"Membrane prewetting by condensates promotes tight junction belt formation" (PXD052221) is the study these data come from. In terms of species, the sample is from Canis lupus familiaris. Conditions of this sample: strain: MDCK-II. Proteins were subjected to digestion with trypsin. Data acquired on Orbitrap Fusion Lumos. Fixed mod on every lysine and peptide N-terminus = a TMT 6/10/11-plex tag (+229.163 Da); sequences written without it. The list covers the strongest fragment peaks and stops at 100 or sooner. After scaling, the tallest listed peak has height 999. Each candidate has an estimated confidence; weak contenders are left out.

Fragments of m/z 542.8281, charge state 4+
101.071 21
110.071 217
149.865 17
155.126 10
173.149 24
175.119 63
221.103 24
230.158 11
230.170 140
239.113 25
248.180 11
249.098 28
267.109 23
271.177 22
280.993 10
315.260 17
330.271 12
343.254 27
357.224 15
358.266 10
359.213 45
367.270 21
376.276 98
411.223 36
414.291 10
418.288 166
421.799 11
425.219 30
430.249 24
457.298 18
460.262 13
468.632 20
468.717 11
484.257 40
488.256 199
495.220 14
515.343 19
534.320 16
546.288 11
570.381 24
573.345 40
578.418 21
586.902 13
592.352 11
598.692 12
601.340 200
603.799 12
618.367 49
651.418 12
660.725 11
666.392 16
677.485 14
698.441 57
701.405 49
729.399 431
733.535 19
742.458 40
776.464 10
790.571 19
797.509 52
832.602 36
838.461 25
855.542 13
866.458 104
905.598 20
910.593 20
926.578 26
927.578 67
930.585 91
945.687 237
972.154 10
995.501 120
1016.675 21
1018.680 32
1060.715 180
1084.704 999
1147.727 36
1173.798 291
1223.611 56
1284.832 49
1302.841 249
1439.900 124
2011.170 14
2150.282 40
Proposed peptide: EELQHELDLVKK - 0.99
Chemical formula: C89[13C]12H169N20[15N]3O28; Monoisotopic mass: 2167.2821 Da; Precursor error: +0.5 ppm; Share of listed intensity explained: 57%; Backbone bonds with an ion: 11 of 11; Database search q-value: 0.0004; Neutral mass: 2167.283 Da
Annotated peaks: 729.399 -> b4 | 1173.798 -> y6 | 1302.841 -> y7 | 945.687 -> y4 | 110.071 -> H immonium | 601.340 -> b3 | 488.256 -> b2 | 1060.715 -> y5 | 230.170 -> tag ion | 1439.900 -> y8 | 995.501 -> b6 | 866.458 -> b5 | 376.276 -> y1 | 1223.611 -> b8 | 701.405 -> a4 | 1284.832 -> y7-H2O | 359.213 -> b1 | 573.345 -> a3 | 832.602 -> y3 | 425.219 -> b5-NH3++ | 249.098 -> HE-H2O internal | 838.461 -> a5 | 239.113 -> HE-CO internal | 267.109 -> HE internal | 101.071 -> Q immonium | 367.270 -> y2++ | 733.535 -> y2 | 495.220 -> HELD internal | 460.262 -> a2 | 603.799 -> b8-NH3++ | 546.288 -> b7-NH3++ | 358.266 -> y1-H2O